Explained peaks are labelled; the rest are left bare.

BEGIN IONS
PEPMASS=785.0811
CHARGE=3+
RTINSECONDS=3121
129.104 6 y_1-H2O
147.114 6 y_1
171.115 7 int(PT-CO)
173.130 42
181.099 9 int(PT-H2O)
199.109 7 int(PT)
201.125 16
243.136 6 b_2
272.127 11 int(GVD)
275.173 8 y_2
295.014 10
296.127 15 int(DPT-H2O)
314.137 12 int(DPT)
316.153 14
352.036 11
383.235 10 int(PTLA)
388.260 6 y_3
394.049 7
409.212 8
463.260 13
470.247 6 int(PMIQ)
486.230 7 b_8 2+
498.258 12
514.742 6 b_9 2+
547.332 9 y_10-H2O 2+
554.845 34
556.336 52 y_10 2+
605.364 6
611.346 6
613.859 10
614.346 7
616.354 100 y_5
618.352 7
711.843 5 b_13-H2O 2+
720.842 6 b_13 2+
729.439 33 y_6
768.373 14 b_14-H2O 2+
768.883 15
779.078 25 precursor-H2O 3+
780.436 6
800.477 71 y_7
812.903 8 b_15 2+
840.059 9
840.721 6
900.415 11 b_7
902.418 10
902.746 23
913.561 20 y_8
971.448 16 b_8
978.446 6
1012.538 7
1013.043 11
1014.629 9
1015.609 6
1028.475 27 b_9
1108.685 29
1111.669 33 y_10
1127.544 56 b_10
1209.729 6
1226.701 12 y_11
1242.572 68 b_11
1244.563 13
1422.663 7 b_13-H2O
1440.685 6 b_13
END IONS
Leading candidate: [+42.0106]-SLEERENAGVDPTLAIPMIQK (confidence 99%)
Elemental formula: C101H169N27O35S
Error: +9.3 ppm
Protein: G-patch domain and KOW motifs-containing protein (GPKOW, Q92917)
Species: Homo sapiens
Precursor neutral mass: 2352.221 Da

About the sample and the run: The biological source of the sample is Homo sapiens. The peptides come from proteins digested with trypsin. Fragmented using HCD.